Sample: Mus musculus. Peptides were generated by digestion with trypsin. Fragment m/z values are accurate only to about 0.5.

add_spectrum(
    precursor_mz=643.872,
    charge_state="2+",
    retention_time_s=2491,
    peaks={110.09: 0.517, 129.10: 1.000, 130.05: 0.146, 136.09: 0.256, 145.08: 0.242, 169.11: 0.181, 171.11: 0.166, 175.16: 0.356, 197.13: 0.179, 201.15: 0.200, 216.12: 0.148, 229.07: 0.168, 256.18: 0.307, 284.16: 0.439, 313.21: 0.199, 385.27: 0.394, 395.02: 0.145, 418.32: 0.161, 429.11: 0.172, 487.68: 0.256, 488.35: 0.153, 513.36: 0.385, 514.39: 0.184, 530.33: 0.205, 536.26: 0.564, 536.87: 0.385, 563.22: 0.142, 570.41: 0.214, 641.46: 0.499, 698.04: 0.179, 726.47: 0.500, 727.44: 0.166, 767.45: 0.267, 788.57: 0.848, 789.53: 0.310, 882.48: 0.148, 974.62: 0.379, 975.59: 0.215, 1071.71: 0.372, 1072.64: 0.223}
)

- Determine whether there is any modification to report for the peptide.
  No modifications to list.

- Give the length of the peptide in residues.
  Its length is 11 residues.

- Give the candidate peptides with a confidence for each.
  SGAPWFKKPLR
ID confidence: 99%

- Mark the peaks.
  b2 at 145.08 | y1 at 175.16 | b3 at 216.12 | b4 at 313.21 | y3 at 385.27 | y6++ at 395.02 | y4 at 513.36 | y8++ at 536.26 | y5 at 641.46 | y6 at 788.57 | y6 M+1 at 789.53 | y7 at 974.62 | y7 M+1 at 975.59 | y8 at 1071.71 | y8 M+1 at 1072.64

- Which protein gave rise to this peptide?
  Nexilin (Nexn, Q7TPW1), residues 510 to 520.

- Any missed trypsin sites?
  Yes, 1; the enzyme did not cut after K7.

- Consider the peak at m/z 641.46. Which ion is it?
  Peak at m/z 641.46, assigned y5: the last 5 residues (KKPLR), charge 1+.